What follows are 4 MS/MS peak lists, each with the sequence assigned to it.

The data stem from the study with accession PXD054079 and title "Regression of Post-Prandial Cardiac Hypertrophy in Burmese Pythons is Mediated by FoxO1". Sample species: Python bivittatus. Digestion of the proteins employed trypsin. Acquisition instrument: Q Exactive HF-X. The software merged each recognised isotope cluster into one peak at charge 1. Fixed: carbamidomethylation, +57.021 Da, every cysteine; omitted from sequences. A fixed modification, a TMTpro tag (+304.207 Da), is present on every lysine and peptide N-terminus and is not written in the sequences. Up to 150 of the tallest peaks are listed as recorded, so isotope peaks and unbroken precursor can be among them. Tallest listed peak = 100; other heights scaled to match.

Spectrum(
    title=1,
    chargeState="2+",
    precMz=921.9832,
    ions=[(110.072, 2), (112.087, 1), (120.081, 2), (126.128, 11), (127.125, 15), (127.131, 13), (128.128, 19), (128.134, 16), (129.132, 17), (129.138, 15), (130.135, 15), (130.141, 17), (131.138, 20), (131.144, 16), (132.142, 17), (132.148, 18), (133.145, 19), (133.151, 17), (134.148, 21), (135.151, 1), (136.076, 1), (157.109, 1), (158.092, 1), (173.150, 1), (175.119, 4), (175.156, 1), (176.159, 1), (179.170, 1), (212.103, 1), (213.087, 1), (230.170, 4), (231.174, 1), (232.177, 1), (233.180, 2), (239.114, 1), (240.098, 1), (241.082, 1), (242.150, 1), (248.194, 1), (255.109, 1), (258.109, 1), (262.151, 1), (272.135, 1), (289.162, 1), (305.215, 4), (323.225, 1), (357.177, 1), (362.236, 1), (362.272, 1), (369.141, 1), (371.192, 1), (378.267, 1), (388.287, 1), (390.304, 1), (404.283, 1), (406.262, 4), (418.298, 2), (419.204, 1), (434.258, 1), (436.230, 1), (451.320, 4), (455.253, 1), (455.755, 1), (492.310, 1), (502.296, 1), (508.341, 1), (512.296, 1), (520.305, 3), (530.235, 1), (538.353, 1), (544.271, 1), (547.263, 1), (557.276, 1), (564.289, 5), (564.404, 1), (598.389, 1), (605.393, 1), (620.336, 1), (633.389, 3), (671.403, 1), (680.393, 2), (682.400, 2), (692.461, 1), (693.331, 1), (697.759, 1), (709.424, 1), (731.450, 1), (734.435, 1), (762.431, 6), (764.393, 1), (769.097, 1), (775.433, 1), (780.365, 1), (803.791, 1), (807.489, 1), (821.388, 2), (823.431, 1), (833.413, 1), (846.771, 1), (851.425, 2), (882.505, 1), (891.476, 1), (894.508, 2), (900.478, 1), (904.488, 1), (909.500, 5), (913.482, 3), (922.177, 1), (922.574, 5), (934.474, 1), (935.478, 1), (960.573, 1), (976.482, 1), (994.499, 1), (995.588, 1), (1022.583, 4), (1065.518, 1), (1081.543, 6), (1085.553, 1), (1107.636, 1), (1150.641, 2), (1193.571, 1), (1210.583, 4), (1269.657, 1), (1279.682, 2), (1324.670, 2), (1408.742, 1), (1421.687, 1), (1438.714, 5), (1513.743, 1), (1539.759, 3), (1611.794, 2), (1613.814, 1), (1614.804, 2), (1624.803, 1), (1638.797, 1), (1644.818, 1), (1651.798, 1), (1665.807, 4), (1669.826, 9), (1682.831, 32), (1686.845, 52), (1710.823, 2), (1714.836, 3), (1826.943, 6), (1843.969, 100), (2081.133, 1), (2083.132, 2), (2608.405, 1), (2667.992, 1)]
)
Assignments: 175.119 y1 +R; 289.162 y2 +N; 436.230 y3 +F; 564.289 y4 +Q; 693.331 y5 +E; 821.388 y6 +Q; 934.474 y7 +L; 1081.543 y8 +F; 1210.583 y9 +E; 406.262 b1 +T; 520.305 b2 +N; 633.389 b3 +L; 762.431 b4 +E; 909.500 b5 +F; 1022.583 b6 +L; 1150.641 b7 +Q; 1279.682 b8 +E; 157.109 y1-H2O; 158.092 y1-NH3; 272.135 y2-NH3; 419.204 y3-NH3; 547.263 y4-NH3; 502.296 b2-H2O; 378.267 a1; 492.310 a2; 605.393 a3; 734.435 a4; 112.087 Imm-R-NH3; 120.081 Imm-F; 305.215 whole tag; 126.128 reporter ion; 127.125 reporter ion; 127.131 reporter ion; 128.128 reporter ion; 128.134 reporter ion; 129.132 reporter ion; 129.138 reporter ion; 130.135 reporter ion; 130.141 reporter ion; 131.138 reporter ion; 131.144 reporter ion; 132.142 reporter ion; 132.148 reporter ion; 133.145 reporter ion; 133.151 reporter ion; 134.148 reporter ion; 135.151 reporter ion; 935.478 y7 isotope
Leading candidate: TNLEFLQEQFNR [99%]
Calculated mass: 1841.9597 Da
Explained intensity: 53%
Stretches of unproven order: none

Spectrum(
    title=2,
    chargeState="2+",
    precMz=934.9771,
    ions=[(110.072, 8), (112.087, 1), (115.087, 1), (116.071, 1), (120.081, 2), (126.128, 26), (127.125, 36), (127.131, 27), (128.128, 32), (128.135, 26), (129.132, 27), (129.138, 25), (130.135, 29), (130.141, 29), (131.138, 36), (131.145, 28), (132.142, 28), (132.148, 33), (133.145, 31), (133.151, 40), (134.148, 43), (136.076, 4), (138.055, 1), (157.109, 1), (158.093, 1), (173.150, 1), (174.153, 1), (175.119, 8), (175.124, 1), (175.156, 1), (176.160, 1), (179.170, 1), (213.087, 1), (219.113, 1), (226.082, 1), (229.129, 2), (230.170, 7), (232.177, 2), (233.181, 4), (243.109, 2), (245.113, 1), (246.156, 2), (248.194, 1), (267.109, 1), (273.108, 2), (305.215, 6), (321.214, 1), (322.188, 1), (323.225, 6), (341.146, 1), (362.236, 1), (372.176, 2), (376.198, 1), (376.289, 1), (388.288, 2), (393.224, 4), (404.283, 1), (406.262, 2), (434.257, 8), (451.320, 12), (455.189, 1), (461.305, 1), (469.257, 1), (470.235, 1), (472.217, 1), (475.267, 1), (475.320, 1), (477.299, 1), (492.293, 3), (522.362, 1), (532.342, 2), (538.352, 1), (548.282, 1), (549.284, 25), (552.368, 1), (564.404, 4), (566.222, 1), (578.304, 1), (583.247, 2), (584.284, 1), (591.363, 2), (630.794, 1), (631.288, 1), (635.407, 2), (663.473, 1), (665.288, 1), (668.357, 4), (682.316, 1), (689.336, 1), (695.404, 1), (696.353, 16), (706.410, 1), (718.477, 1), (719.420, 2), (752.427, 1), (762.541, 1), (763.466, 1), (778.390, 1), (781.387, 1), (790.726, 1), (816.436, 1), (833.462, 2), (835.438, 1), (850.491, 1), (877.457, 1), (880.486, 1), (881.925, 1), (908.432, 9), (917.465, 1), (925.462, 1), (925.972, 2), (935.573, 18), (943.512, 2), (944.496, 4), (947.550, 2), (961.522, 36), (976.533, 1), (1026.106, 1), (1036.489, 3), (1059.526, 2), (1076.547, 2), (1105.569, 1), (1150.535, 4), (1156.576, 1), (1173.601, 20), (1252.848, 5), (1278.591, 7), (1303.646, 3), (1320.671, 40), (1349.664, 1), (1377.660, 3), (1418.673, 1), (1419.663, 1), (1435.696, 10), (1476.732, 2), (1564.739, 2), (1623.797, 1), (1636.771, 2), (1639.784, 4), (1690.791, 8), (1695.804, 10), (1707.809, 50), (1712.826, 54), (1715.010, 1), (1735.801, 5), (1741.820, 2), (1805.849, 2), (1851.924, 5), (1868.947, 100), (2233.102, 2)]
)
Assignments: 175.119 y1 +R; 246.156 y2 +A; 393.224 y3 +F; 492.293 y4 +V; 591.363 y5 +V; 719.420 y6 +Q; 833.462 y7 +N; 961.522 y8 +Q; 1076.547 y9 +D; 1173.601 y10 +P; 1320.671 y11 +F; 1435.696 y12 +D; 434.257 b1 +E; 549.284 b2 +D; 696.353 b3 +F; 908.432 b5 +PD; 1036.489 b6 +Q; 1150.535 b7 +N; 1278.591 b8 +Q; 1377.660 b9 +V; 1476.732 b10 +V; 1623.797 b11 +F; 157.109 y1-H2O; 158.093 y1-NH3; 229.129 y2-NH3; 376.198 y3-NH3; 475.267 y4-NH3; 816.436 y7-NH3; 944.496 y8-NH3; 1059.526 y9-NH3; 1156.576 y10-NH3; 578.304 y10-H2O 2+; 1303.646 y11-NH3; 1418.673 y12-NH3; 406.262 a1; 668.357 a3; 1349.664 a9; 925.972 precursor-H2O 2+; 1868.947 precursor; 213.087 internal PD; 219.113 internal FA; 243.109 internal QN; 341.146 internal PDQ; 455.189 internal PDQN; 470.235 internal QNQV; 583.247 internal PDQNQ; 682.316 internal PDQNQV; 112.087 Imm-R-NH3; 120.081 Imm-F; 305.215 whole tag; 126.128 reporter ion; 127.125 reporter ion; 127.131 reporter ion; 128.128 reporter ion; 128.135 reporter ion; 129.132 reporter ion; 129.138 reporter ion; 130.135 reporter ion; 130.141 reporter ion; 131.138 reporter ion; 131.145 reporter ion; 132.142 reporter ion; 132.148 reporter ion; 133.145 reporter ion; 133.151 reporter ion; 134.148 reporter ion
Leading candidate: EDFPDQNQVVFAR [99%]
Calculated mass: 1867.9389 Da
Explained intensity: 76%
Stretches of unproven order: none

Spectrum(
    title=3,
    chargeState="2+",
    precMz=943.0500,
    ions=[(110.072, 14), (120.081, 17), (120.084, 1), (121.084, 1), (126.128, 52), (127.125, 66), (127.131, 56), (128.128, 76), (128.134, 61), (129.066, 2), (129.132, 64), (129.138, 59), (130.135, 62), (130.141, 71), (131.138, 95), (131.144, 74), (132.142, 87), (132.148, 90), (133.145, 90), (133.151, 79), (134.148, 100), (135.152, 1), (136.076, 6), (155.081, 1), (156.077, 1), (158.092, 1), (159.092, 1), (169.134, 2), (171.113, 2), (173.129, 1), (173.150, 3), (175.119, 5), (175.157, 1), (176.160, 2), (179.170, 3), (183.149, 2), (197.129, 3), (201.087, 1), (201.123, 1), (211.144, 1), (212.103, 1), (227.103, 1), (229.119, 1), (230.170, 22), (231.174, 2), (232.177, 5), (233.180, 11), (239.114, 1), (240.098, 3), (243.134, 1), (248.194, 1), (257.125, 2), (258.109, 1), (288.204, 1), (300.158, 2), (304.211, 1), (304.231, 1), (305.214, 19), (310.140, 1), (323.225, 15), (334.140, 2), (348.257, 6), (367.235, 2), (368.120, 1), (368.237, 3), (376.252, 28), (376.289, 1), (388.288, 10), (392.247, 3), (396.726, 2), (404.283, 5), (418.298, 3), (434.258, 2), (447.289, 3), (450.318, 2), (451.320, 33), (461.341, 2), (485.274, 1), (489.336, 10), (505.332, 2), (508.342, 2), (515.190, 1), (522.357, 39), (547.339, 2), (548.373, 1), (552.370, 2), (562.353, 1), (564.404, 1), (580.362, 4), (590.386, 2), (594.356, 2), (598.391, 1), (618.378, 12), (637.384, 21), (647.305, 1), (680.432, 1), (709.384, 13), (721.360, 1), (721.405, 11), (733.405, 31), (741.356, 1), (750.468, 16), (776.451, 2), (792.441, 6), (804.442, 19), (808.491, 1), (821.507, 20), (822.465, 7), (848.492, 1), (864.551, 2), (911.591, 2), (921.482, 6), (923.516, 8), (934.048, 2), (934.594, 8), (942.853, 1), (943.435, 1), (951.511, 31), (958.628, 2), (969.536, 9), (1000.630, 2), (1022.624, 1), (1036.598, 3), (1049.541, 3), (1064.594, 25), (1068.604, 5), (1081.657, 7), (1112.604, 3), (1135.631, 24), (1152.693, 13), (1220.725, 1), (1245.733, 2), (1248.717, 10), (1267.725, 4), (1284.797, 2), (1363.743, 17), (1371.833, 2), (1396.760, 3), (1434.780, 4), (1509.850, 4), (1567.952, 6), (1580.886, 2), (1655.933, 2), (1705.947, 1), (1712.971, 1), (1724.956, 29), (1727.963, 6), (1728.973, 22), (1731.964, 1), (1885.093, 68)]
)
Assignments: 451.320 y1 +K; 522.357 y2 +A; 637.384 y3 +D; 750.468 y4 +I; 821.507 y5 +A; 934.594 y6 +L; 1081.657 y7 +F; 1152.693 y8 +A; 1267.725 y9 +D; 1396.760 y10 +E; 1509.850 y11 +L; 376.252 b1 +A; 489.336 b2 +L; 618.378 b3 +E; 733.405 b4 +D; 804.442 b5 +A; 951.511 b6 +F; 1064.594 b7 +L; 1135.631 b8 +A; 1248.717 b9 +I; 1363.743 b10 +D; 1434.780 b11 +A; 505.332 y2-NH3; 348.257 a1; 461.341 a2; 590.386 a3; 776.451 a5; 923.516 a6; 1036.598 a7; 1220.725 a9; 934.048 precursor-H2O 2+; 1885.093 precursor; 201.123 internal ID-CO; 229.119 internal ID; 243.134 internal LE; 334.140 internal DAF; 120.081 Imm-F; 305.214 whole tag; 126.128 reporter ion; 127.125 reporter ion; 127.131 reporter ion; 128.128 reporter ion; 128.134 reporter ion; 129.132 reporter ion; 129.138 reporter ion; 130.135 reporter ion; 130.141 reporter ion; 131.138 reporter ion; 131.144 reporter ion; 132.142 reporter ion; 132.148 reporter ion; 133.145 reporter ion; 133.151 reporter ion; 134.148 reporter ion; 135.152 reporter ion; 121.084 Imm-F isotope
Leading candidate: ALEDAFLAIDAK [99%]
Calculated mass: 1884.0854 Da
Explained intensity: 83%
Stretches of unproven order: none

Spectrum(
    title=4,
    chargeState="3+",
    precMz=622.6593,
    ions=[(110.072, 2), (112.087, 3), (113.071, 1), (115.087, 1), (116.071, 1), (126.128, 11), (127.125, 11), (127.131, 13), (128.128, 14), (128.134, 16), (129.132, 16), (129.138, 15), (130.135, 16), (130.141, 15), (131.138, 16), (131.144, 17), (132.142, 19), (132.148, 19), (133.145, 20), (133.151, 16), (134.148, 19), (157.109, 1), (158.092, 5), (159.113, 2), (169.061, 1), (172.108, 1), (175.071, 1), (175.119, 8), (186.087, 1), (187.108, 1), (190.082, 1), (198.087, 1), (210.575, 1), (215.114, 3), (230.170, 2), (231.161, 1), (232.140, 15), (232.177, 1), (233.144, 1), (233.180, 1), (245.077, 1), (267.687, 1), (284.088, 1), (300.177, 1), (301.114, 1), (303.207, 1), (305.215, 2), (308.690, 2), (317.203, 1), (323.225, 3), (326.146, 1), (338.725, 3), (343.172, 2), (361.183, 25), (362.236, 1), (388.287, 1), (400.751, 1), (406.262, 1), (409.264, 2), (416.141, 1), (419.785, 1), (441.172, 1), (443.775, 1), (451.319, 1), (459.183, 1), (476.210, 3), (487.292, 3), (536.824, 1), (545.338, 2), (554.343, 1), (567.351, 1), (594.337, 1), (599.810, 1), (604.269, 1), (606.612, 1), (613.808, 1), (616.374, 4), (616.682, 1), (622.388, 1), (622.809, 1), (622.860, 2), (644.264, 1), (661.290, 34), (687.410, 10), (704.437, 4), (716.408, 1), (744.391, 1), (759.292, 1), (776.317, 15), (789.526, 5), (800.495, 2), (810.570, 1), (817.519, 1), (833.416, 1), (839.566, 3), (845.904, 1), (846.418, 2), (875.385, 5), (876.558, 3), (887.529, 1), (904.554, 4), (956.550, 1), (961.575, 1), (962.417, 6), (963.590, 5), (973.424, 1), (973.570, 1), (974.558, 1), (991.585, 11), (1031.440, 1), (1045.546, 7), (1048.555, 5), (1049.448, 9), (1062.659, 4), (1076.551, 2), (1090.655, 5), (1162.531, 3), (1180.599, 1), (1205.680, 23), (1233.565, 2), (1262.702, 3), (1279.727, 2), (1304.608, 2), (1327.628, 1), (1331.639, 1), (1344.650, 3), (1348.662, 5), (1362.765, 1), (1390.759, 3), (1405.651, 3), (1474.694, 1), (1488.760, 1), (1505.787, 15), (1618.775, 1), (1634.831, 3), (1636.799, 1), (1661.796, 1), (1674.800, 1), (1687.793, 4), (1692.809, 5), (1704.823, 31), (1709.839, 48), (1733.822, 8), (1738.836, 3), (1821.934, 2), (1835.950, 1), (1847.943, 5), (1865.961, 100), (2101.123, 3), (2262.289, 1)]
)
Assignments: 175.119 y1 +R; 232.140 y2 +G; 361.183 y3 +E; 476.210 y4 +D; 604.269 y5 +Q; 661.290 y6 +G; 776.317 y7 +D; 875.385 y8 +V; 962.417 y9 +S; 1049.448 y10 +S; 1162.531 y11 +L; 1233.565 y12 +A; 1304.608 y13 +A; 1405.651 y14 +T; 231.161 b1 2+ +R; 317.203 b3 2+ +TA; 704.437 b4 +A; 817.519 b5 +L; 409.264 b5 2+; 904.554 b6 +S; 991.585 b7 +S; 1090.655 b8 +V; 1205.680 b9 +D; 1262.702 b10 +G; 1390.759 b11 +Q; 1505.787 b12 +D; 1634.831 b13 +E; 157.109 y1-H2O; 158.092 y1-NH3; 215.114 y2-NH3; 343.172 y3-H2O; 459.183 y4-NH3; 644.264 y6-NH3; 759.292 y7-NH3; 1031.440 y10-H2O; 545.338 b2-NH3; 616.374 b3-NH3; 308.690 b3-NH3 2+; 687.410 b4-NH3; 800.495 b5-NH3; 400.751 b5-NH3 2+; 887.529 b6-NH3; 443.775 b6-H2O 2+; 973.570 b7-H2O; 974.558 b7-NH3; 487.292 b7-H2O 2+; 536.824 b8-H2O 2+; 594.337 b9-H2O 2+; 1488.760 b12-NH3; 744.391 b12-H2O 2+; 789.526 a5; 876.558 a6; 963.590 a7; 1062.659 a8; 1362.765 a11; 1865.961 precursor; 159.113 internal SV-CO; 175.071 internal SS; 186.087 internal GQ; 187.108 internal SV; 245.077 internal DE; 301.114 internal DGQ; 416.141 internal DGQD; 112.087 Imm-R-NH3; 305.215 whole tag; 126.128 reporter ion; 127.125 reporter ion; 127.131 reporter ion; 128.128 reporter ion; 128.134 reporter ion; 129.132 reporter ion; 129.138 reporter ion; 130.135 reporter ion; 130.141 reporter ion; 131.138 reporter ion; 131.144 reporter ion; 132.142 reporter ion; 132.148 reporter ion; 133.145 reporter ion; 133.151 reporter ion; 134.148 reporter ion; 233.144 y2 isotope
Leading candidate: RTAALSSVDGQDEGR [99%]
Calculated mass: 1864.9564 Da
Explained intensity: 77%
Stretches of unproven order: none